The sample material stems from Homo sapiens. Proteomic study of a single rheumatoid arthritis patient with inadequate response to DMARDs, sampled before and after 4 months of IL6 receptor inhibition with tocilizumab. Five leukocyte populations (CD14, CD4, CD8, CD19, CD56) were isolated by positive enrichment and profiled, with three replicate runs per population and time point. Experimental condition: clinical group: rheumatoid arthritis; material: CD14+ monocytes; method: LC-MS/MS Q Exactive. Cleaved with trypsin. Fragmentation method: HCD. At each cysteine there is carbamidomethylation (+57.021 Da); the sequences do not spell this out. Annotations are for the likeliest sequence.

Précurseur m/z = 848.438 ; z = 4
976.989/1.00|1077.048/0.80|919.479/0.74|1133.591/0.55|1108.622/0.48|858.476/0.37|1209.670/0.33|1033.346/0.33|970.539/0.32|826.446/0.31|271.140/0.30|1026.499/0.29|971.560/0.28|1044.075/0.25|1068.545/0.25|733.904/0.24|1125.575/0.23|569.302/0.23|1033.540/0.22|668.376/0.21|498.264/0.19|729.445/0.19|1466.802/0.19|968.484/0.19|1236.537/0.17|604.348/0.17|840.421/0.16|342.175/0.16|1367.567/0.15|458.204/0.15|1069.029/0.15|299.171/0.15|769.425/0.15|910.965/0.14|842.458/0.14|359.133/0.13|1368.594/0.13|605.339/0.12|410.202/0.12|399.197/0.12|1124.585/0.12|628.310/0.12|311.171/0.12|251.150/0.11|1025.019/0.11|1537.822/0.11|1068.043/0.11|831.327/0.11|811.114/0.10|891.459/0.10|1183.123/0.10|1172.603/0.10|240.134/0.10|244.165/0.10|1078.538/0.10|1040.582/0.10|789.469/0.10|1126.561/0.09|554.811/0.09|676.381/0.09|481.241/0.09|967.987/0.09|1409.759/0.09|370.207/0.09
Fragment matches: y6 729.445, y7 858.476, y8 971.560, y9 1108.622, y9++ 554.811, y9+++ 370.207, y10 1209.670, y10++ 605.339, y13 1466.802, y13++ 733.904, y14 1537.822, y14++ 769.425, y15++ 826.446, y17++ 919.479, y18++ 976.989, y19++ 1033.540, y20++ 1077.048, y21++ 1133.591, y22++ 1183.123, b3 271.140, b4 342.175, b5 399.197, b6 498.264, b7 569.302, b8 668.376, b10 840.421, b11 1026.499, b12 1125.575, y17-NH3++ 910.965, y18-H2O++ 967.987, y18-NH3++ 968.484, y19-NH3++ 1025.019, y20-H2O++ 1068.043, y20-NH3++ 1068.545, y21-H2O++ 1124.585, b6-NH3 481.241, internal HI 251.150, internal AGVA 299.171, internal GDW 359.133, internal VGDW 458.204
Assignment: AAQAGVAVGDWVLSIDGENAGSLTHIEAQNKIR - near certain, 99%
Modifications: none
Explained intensity: 75%
Cleavages seen: 21 of 32
From protein: PDZ and LIM domain protein 7 (PDLIM7, Q9NR12)
Position in protein: 39-71
Residues the ladder does not order: A1-Q3, G9-D10, G17-E18, G21-L23, A28-R33